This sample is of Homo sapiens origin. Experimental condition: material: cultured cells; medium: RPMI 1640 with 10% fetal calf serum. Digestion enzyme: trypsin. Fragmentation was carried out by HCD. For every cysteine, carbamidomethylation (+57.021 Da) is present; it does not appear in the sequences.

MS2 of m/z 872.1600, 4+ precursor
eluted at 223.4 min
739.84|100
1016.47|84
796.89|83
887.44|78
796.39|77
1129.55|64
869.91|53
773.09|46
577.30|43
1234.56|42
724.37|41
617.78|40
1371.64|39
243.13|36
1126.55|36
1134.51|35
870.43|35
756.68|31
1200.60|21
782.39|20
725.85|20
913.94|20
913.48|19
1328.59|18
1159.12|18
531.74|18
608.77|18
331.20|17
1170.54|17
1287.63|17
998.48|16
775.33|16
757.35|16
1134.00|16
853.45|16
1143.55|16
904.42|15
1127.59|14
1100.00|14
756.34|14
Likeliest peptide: SAALHGLCHDATPFIFSEENSALEYFGEMLK via the M+1 peak
Certainty: 0.70
Close rivals: SAALHGLCHDATPFIFSEEN[Deamidated]SALEYFGEMLK - 0.15
The extra dalton could be deamidation or an isotope peak.
From protein: DNA-directed RNA polymerase I subunit RPA2 (POLR1B, Q9H9Y6) | Residues: 937-967 | Protein's organism: Homo sapiens
Ions assigned for the leading candidate:
739.84|100 = b(14)²⁺
1016.47|84 = y(8)
796.89|83 = b(15)²⁺ M+1
887.44|78 = y(7)
796.39|77 = b(15)²⁺
1129.55|64 = y(9)
869.91|53 = b(16)²⁺
773.09|46 = ?
577.30|43 = y(5)
1234.56|42 = b(12)
724.37|41 = y(6)
617.78|40 = b(12)²⁺
1371.64|39 = ?
243.13|36 = int(LE)
1126.55|36 = ?
1134.51|35 = b(21)-NH3²⁺
870.43|35 = ?
756.68|31 = ?
1200.60|21 = y(10)
782.39|20 = ?
725.85|20 = ?
913.94|20 = ?
913.48|19 = ?
1328.59|18 = ?
1159.12|18 = ?
531.74|18 = b(10)²⁺
608.77|18 = b(12)-H2O²⁺
331.20|17 = ?
1170.54|17 = ?
1287.63|17 = y(11)
998.48|16 = y(8)-H2O
775.33|16 = ?
757.35|16 = y(13)-NH3²⁺
1134.00|16 = b(21)-H2O²⁺
853.45|16 = ?
1143.55|16 = ?
904.42|15 = b(17)-H2O²⁺
1127.59|14 = ?
1100.00|14 = ?
756.34|14 = ?